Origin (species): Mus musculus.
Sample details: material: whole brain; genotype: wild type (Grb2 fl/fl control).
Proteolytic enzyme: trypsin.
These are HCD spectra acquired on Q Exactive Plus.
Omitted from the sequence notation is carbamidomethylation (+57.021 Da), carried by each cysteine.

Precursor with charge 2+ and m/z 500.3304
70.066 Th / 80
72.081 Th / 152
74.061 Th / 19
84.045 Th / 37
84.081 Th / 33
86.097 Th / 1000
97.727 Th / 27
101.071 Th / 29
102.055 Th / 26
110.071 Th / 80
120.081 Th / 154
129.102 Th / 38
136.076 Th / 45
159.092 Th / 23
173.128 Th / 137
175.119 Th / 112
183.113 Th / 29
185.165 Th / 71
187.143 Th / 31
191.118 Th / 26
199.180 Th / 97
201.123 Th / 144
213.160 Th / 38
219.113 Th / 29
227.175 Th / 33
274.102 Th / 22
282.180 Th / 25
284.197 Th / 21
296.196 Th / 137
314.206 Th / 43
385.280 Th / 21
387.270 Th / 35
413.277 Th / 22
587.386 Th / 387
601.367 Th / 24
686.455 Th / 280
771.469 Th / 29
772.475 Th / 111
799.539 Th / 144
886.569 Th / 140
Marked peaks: y1 (175.119) | y3 (387.270) | y5 (587.386) | y6 (686.455) | y7 (799.539) | y8 (886.569) | b2 (201.123) | b3 (314.206) | b4 (413.277) | b2-H2O (183.113) | b3-H2O (296.196) | a2 (173.128) | a4 (385.280) | int LV-CO (185.165) | int LL-CO (199.180) | int LV (213.160) | int LL (227.175) | Imm-V (72.081) | Imm-L/I (86.097)
Potential peptides: {"LSLVSLLVR": "99%"}
Modifications: none; Chemical formula: C46H86N12O12; Precursor error: -2.6 ppm; Intensity explained: 77%; Bond coverage: 6 of 8; Organism: Mus musculus; Observed mass: 998.646 Da; Order not shown by the fragments: S5-L6, L7-V8